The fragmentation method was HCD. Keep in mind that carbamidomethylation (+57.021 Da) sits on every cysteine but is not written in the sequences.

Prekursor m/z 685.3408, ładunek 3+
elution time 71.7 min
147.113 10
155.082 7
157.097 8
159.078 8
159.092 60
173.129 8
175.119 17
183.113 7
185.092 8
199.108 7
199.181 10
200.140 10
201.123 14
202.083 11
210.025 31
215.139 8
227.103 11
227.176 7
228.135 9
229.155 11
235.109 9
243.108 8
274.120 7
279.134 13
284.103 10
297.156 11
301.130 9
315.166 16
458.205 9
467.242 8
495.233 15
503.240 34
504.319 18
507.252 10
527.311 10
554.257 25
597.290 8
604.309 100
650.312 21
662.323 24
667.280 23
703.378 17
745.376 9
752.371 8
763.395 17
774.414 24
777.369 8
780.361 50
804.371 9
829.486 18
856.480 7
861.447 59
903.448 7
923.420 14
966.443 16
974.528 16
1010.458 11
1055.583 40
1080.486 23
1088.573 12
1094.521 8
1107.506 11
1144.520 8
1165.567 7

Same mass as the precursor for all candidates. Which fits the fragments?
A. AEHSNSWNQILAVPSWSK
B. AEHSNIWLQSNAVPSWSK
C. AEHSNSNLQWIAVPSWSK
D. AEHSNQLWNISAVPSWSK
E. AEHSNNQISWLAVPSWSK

Option: D; peptide: AEHSNQLWNISAVPSWSK.

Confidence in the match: 99%
Assignments: 147.113 y1 | 507.252 y4 | 604.309 y5 | 703.378 y6 | 774.414 y7 | 861.447 y8 | 974.528 y9 | 1088.573 y10 | 667.280 b6 | 780.361 b7 | 966.443 b8 | 1080.486 b9 | 597.290 b10++ | 752.371 a7 | 157.097 int PS-CO | 159.078 int SA | 173.129 int IS-CO | 183.113 int IS-H2O | 185.092 int PS | 200.140 int NI-CO | 201.123 int IS | 202.083 int SN | 228.135 int NI | 243.108 int NQ | 274.120 int SW | 297.156 int NIS-H2O | 301.130 int WN | 315.166 int NIS | 458.205 int PSWS | 159.092 W immonium